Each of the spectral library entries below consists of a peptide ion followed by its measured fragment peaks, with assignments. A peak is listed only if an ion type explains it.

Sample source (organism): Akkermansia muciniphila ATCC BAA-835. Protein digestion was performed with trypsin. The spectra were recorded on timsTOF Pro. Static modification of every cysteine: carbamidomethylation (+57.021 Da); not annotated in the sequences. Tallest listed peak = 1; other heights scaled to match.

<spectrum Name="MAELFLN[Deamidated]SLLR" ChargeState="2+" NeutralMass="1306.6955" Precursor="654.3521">
<peaks>
  <Peak x="332.125" intensity="0.29" assignment="b3"/>
  <Peak x="401.282" intensity="0.06" assignment="y3"/>
  <Peak x="488.316" intensity="0.09" assignment="y4"/>
  <Peak x="603.339" intensity="0.59" assignment="y5"/>
  <Peak x="699.396" intensity="0.07" assignment="y6-NH3"/>
  <Peak x="716.423" intensity="0.44" assignment="y6"/>
  <Peak x="863.486" intensity="1.00" assignment="y7"/>
  <Peak x="976.584" intensity="0.20" assignment="y8"/>
</peaks>
</spectrum>
Assignment confidence: firm

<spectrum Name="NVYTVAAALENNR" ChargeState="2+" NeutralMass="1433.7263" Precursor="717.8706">
<peaks>
  <Peak x="214.118" intensity="0.05" assignment="b2"/>
  <Peak x="265.117" intensity="0.07" assignment="YT internal"/>
  <Peak x="346.175" intensity="0.09" assignment="VYT-H2O internal"/>
  <Peak x="364.188" intensity="0.06" assignment="VYT internal"/>
  <Peak x="377.180" intensity="0.22" assignment="b3"/>
  <Peak x="385.193" intensity="0.02" assignment="y3-H2O"/>
  <Peak x="403.200" intensity="0.08" assignment="y3"/>
  <Peak x="435.225" intensity="0.05" assignment="YTVA internal"/>
  <Peak x="460.218" intensity="0.29" assignment="b4-H2O"/>
  <Peak x="478.231" intensity="0.23" assignment="b4"/>
  <Peak x="532.246" intensity="0.21" assignment="y4"/>
  <Peak x="549.299" intensity="0.03" assignment="a5"/>
  <Peak x="559.283" intensity="0.25" assignment="b5-H2O"/>
  <Peak x="577.302" intensity="0.06" assignment="b5"/>
  <Peak x="630.321" intensity="0.12" assignment="b6-H2O"/>
  <Peak x="645.330" intensity="0.40" assignment="y5"/>
  <Peak x="648.336" intensity="0.14" assignment="b6"/>
  <Peak x="770.381" intensity="0.02" assignment="y7-NH3"/>
  <Peak x="773.375" intensity="0.02" assignment="b8-NH3"/>
  <Peak x="787.401" intensity="0.63" assignment="y7"/>
  <Peak x="790.411" intensity="0.06" assignment="b8"/>
  <Peak x="841.421" intensity="0.08" assignment="y8-NH3"/>
  <Peak x="858.439" intensity="1.00" assignment="y8"/>
  <Peak x="957.509" intensity="0.27" assignment="y9"/>
  <Peak x="1058.558" intensity="0.33" assignment="y10"/>
  <Peak x="1203.609" intensity="0.14" assignment="y11-H2O"/>
  <Peak x="1221.620" intensity="0.20" assignment="y11"/>
  <Peak x="1434.733" intensity="0.07" assignment="parent"/>
</peaks>
</spectrum>
Assignment confidence: firm

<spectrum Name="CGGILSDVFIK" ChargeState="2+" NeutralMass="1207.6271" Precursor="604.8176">
<peaks>
  <Peak x="275.082" intensity="0.42" assignment="b3"/>
  <Peak x="341.218" intensity="0.03" assignment="GGIL internal"/>
  <Peak x="360.167" intensity="0.49" assignment="a4"/>
  <Peak x="388.165" intensity="0.36" assignment="b4"/>
  <Peak x="407.264" intensity="0.18" assignment="y3"/>
  <Peak x="449.201" intensity="0.10" assignment="SDVF internal"/>
  <Peak x="473.255" intensity="0.02" assignment="a5"/>
  <Peak x="496.291" intensity="0.03" assignment="y9^2"/>
  <Peak x="501.244" intensity="0.09" assignment="b5"/>
  <Peak x="506.332" intensity="0.11" assignment="y4"/>
  <Peak x="560.287" intensity="0.03" assignment="a6"/>
  <Peak x="588.277" intensity="0.04" assignment="b6"/>
  <Peak x="621.357" intensity="0.15" assignment="y5"/>
  <Peak x="703.304" intensity="0.09" assignment="b7"/>
  <Peak x="708.390" intensity="0.61" assignment="y6"/>
  <Peak x="802.372" intensity="0.07" assignment="b8"/>
  <Peak x="821.472" intensity="0.99" assignment="y7"/>
  <Peak x="934.568" intensity="0.05" assignment="y8"/>
  <Peak x="949.443" intensity="0.04" assignment="b9"/>
  <Peak x="991.578" intensity="0.13" assignment="y9"/>
  <Peak x="1208.631" intensity="1.00" assignment="parent"/>
</peaks>
</spectrum>
Assignment confidence: firm